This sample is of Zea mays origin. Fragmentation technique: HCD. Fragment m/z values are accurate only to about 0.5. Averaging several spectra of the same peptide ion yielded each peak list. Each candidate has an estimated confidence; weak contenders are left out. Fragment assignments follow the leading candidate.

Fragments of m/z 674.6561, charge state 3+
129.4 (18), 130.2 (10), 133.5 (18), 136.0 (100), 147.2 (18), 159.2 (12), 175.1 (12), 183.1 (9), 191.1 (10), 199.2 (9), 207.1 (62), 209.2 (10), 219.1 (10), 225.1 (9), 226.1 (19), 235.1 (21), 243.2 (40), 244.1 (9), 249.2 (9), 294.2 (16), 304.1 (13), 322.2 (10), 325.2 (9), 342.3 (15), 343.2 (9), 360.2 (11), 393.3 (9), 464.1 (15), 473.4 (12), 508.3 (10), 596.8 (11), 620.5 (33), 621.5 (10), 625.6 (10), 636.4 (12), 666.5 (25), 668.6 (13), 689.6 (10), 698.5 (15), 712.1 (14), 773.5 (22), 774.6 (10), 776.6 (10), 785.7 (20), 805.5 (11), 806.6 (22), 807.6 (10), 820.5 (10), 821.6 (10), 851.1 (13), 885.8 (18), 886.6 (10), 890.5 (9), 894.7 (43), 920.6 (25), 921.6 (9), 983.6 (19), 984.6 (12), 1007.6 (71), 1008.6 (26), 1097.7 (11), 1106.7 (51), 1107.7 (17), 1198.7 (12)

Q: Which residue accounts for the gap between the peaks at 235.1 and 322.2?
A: Gap 87.1: serine (S), residue mass 87.0.

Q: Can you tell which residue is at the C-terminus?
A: Lysine, i.e. K.

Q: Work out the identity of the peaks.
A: 147.2 y1 | 294.2 y2 | 393.3 y3 | 508.3 y4 | 636.4 y5 | 773.5 y6 | 983.6 y8 | 1097.7 y9 | 1198.7 y10 | 668.6 y11(2+) | 712.1 y12(2+) | 785.7 y13(2+) | 851.1 y14(2+) | 894.7 y15(2+) | 235.1 b2 | 322.2 b3 | 304.1 b3-H2O | 806.6 b14-H2O(2+) | 207.1 a2 | 136.0 immonium Y | 774.6 y6 M+1 | 984.6 y8 M+1

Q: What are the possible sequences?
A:
1. AYSMFSHTNPLHQDVFK	near certain

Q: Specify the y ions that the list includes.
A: y1, y2, y3, y4, y5, y6, y8, y9, y10, y11, y12, y13, y14 and y15.

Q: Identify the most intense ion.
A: The peak at m/z 136.0 is assigned to immonium Y, which represents the immonium ion of tyrosine.

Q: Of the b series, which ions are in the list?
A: b2 and b3.